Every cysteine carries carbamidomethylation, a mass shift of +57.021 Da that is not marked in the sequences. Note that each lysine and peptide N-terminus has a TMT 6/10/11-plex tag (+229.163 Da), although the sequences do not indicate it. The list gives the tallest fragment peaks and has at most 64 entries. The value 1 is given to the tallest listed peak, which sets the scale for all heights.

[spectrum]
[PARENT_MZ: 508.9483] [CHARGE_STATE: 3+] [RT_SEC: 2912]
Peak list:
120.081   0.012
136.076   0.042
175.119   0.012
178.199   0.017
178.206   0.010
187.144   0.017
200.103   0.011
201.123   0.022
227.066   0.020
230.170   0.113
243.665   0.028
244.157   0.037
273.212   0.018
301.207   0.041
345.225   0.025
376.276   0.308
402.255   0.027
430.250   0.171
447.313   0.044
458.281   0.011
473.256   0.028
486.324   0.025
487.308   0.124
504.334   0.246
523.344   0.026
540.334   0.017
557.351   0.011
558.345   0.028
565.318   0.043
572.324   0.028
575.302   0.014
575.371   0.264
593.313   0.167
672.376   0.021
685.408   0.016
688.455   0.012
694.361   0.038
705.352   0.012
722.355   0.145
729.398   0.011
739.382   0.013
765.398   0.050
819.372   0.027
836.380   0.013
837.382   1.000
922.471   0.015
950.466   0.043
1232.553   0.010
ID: AQ[+0.9840]YEDIAQK
Chance of being right: 99%
Other candidates: nothing close
Mods: deamidation on Q2
Elemental formula: C62[13C]8H111N13[15N]2O22
Calculated mass: 1523.8237 Da
Matched intensity: 86%
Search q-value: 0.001
Stretches of unproven order: none
Fragment ions: 136.076 is imm Y; 200.103 is int AQ; 230.170 is whole tag; 244.157 is y2-17^2; 273.212 is a1; 301.207 is b1; 376.276 is y1; 402.255 is a2; 430.250 is b2; 486.324 is y2-18; 487.308 is y2-17; 504.334 is y2; 558.345 is y3-17; 565.318 is a3; 575.302 is b3-18; 575.371 is y3; 593.313 is b3; 688.455 is y4; 694.361 is a4; 722.355 is b4; 819.372 is b5-18; 837.382 is b5; 922.471 is a6; 950.466 is b6

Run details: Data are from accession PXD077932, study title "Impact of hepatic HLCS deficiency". The sample is from Mus musculus. The sample: run type: fraction series; material: liver; genotype: Hlcs floxed; time: 24 h fasted; tmt mix: eGFP-injected control and iCre-injected Hlcs liver knockout; fraction: 19. Digestion protease: trypsin. MS2 spectra: HCD, acquired on Orbitrap Fusion Lumos.